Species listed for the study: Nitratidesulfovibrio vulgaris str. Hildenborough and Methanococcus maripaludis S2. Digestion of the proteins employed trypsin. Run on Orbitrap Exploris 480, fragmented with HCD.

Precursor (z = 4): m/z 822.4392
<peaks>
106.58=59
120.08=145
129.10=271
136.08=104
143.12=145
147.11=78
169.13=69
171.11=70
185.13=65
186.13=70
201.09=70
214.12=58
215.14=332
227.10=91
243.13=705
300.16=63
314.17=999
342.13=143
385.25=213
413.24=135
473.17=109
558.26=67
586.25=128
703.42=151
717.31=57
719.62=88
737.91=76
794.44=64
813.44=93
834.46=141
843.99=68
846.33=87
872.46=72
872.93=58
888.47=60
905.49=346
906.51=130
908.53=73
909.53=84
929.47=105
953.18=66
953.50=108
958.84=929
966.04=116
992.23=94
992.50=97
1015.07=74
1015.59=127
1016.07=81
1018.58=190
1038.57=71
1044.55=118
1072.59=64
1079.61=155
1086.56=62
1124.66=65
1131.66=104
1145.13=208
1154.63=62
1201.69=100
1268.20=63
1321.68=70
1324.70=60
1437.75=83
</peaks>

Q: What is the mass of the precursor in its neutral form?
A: 3285.728 Da, which is the difference m/z − 1.00728 multiplied by 4.

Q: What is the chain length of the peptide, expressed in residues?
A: Peptide length = 30 residues.

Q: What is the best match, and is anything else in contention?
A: LEAVPEDMLMEVDKVLQSQLIAMGGKEGKK
ID confidence: 0.99

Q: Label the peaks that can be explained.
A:
- 129.10: y1-H2O
- 143.12: internal AV-CO
- 147.11: y1
- 171.11: internal AV
- 185.13: internal IA
- 186.13: internal GK
- 201.09: internal EA
- 215.14: a2
- 227.10: internal PE
- 243.13: b2
- 300.16: internal EAV
- 314.17: b3
- 342.13: internal PED
- 385.25: a4
- 413.24: b4
- 473.17: internal PEDM
- 586.25: internal PEDML
- 703.42: y7
- 737.91: y14(2+)
- 794.44: y15(2+)
- 834.46: y8
- 843.99: y16(2+)
- 888.47: y9-NH3
- 905.49: y9
- 958.84: y26(3+)
- 1015.07: y19(2+)
- 1018.58: y10
- 1079.61: y20(2+)
- 1131.66: y11
- 1145.13: y21(2+)
- 1201.69: y22(2+)
- 1324.70: y24(2+)
- 1437.75: y26(2+)

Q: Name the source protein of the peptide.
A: Flagellar motor switch protein FliG (fliG, Q72FA2, Nitratidesulfovibrio vulgaris), residues 169 to 198.